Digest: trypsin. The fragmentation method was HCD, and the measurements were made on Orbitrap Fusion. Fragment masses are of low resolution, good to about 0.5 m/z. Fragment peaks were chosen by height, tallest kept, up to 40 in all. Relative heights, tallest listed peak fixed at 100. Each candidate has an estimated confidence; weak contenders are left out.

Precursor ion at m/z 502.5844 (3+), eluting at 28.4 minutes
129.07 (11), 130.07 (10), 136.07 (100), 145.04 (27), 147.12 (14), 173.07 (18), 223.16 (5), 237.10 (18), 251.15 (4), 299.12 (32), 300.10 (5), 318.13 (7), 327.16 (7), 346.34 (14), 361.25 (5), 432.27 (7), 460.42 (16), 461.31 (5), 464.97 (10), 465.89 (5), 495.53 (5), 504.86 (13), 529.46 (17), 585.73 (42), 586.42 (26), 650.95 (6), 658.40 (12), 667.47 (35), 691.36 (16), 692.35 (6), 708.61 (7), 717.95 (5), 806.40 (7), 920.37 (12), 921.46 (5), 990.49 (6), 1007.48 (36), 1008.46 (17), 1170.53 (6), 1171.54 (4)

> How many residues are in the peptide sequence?
It has 13 residues.

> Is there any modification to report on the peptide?
None.

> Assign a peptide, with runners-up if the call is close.
ATYYSNDFRAGLK (confident, 99%)

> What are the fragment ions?
129.07  y1-H2O
136.07  imm(Y)
145.04  a2
147.12  y1
173.07  b2
299.12  y3-H2O
318.13  b3-H2O
346.34  y6^2
460.42  y8^2
585.73  y10^2
658.40  y11-H2O^2
667.47  y11^2
691.36  y6
692.35  y6 M+1
717.95  y12^2
806.40  y7
920.37  y8
921.46  y8 M+1
990.49  y9-NH3
1007.48  y9
1008.46  y9 M+1
1170.53  y10

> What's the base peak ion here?
The signal at m/z 136.07 corresponds to imm(Y), namely the immonium ion of tyrosine.

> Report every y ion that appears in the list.
y1, y6, y7, y8, y9, y10, y11 and y12.

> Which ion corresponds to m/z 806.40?
m/z 806.40: y7, the last 7 residues (DFRAGLK), charge 1+.

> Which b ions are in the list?
b2.